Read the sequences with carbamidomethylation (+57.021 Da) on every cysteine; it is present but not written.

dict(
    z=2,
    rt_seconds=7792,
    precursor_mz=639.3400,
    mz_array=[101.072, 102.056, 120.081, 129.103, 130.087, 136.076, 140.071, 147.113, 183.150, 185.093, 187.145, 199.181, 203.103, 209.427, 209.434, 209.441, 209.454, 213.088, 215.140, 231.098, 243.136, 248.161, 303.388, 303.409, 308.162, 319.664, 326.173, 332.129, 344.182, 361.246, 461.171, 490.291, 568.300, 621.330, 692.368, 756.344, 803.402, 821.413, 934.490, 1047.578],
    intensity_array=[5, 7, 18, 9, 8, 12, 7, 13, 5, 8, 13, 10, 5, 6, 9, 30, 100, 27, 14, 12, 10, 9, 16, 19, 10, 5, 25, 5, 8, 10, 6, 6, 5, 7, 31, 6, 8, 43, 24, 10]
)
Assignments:
147.113 y1
248.161 y2
361.246 y3
490.291 y4
621.330 y5
692.368 y6
821.413 y7
934.490 y8
1047.578 y9
231.098 b2
344.182 b3
129.103 y1-H2O
130.087 y1-NH3
803.402 y7-H2O
213.088 b2-H2O
326.173 b3-H2O
568.300 b5-H2O
102.056 a1
203.103 a2
187.145 internal TL-CO
215.140 internal TL
243.136 internal LE
332.129 internal EAM
461.171 internal EAME
First choice: ETLLEAMELTK 99%
Precursor mass error: +5.5 ppm
Intensity explained: 54%
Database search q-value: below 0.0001
Taxon: Drosophila melanogaster
Order taken from the database: E1-T2

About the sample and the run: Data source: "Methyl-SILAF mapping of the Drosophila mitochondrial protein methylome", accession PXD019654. The sample was obtained from Drosophila melanogaster. Protease used: trypsin. Fragmentation = HCD.